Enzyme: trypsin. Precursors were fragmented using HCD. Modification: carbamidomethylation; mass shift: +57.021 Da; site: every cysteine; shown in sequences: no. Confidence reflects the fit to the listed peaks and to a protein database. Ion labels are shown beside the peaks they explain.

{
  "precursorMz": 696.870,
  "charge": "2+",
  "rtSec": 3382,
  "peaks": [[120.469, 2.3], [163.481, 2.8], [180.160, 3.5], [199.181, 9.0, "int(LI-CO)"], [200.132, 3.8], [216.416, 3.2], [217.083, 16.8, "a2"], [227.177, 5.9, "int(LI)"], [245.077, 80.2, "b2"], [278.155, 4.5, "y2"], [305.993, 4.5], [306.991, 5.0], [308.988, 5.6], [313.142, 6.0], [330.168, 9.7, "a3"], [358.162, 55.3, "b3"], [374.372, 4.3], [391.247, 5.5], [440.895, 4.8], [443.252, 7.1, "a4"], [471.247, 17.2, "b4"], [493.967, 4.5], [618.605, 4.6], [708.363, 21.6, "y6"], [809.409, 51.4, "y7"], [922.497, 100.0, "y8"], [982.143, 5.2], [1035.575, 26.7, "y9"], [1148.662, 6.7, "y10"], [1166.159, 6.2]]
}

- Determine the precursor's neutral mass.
  1391.725 Da, found by subtracting 1.00728 from the m/z and multiplying the difference by 2.

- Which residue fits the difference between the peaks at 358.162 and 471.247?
  The observed gap, 113.085, agrees with the residue mass of leucine or isoleucine (L/I), 113.084.

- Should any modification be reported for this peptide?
  Yes, it is modified: deamidation on N1.

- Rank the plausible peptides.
  1. N[+0.9840]ELILTTESIMK, probability 0.99

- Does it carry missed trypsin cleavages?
  No.

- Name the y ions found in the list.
  y2, y6, y7, y8, y9 and y10.